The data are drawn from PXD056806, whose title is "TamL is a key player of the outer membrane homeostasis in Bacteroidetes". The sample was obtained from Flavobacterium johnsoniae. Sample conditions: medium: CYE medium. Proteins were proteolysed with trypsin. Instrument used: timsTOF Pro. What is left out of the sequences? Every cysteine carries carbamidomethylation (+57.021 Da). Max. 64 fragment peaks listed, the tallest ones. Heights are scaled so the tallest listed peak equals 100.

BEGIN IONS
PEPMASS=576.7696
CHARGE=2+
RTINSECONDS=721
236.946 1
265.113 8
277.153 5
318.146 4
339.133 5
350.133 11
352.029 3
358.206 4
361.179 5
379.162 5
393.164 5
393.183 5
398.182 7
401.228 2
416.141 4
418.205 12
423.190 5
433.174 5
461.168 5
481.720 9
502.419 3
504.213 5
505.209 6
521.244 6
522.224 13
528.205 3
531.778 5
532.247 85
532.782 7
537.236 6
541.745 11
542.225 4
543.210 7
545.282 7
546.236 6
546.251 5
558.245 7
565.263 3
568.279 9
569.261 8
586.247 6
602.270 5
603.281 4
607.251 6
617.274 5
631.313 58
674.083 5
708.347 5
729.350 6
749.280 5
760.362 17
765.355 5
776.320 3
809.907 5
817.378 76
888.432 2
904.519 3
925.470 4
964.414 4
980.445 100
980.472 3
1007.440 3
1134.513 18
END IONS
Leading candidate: ATYGEVNGEGR
Confidence in the match: confident, 99%
Elemental formula: C47H73N15O19 | Calculated monoisotopic mass: 1151.5207 Da | Intensity explained: 61% | Bond coverage: 7 of 10 | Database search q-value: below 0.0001 | Observed mass: 1151.525 Da
Ions assigned: 318.146 b3-H2O | 350.133 int. YGE | 361.179 y3 | 393.183 b4 | 418.205 y4 | 481.720 y9-H2O++ | 504.213 b5-H2O | 522.224 b5 | 532.247 y5 | 603.281 b6-H2O | 631.313 y6 | 760.362 y7 | 817.378 y8 | 980.445 y9